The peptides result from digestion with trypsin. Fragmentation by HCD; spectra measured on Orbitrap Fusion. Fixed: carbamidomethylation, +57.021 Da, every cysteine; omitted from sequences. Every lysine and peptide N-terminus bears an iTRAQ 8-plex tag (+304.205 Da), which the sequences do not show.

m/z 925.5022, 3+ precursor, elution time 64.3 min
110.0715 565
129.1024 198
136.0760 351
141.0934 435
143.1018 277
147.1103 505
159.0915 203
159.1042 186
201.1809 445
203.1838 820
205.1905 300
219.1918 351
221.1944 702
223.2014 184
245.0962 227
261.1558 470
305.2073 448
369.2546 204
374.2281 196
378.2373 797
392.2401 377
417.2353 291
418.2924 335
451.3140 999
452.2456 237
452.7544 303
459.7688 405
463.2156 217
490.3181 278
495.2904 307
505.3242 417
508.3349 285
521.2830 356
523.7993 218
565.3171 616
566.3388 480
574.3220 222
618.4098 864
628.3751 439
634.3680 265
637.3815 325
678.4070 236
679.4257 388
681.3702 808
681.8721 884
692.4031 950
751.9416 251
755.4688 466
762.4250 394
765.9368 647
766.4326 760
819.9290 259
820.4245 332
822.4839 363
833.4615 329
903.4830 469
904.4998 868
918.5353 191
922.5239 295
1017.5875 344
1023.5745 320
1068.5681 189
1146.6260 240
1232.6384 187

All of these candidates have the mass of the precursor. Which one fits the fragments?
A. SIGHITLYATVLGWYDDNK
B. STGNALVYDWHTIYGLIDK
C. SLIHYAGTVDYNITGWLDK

It is C, SLIHYAGTVDYNITGWLDK.

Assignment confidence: 0.99
Annotation: y1 = 451.31, y2 = 566.34, y3 = 679.43, y5 = 922.52, y6 = 1023.57, b1 = 392.24, b2 = 505.32, b3 = 618.41, b4 = 755.47, b4(2+) = 378.24, b5 = 918.54, b5(2+) = 459.77, b6(2+) = 495.29, b7(2+) = 523.80, b8(2+) = 574.32, b10(2+) = 681.37, b12(2+) = 819.93, y5-H2O(2+) = 452.75, b8-H2O(2+) = 565.32, imm H = 110.07, imm Y = 136.08, imm W = 159.09, b10(2+) M+1 = 681.87, b12(2+) M+1 = 820.42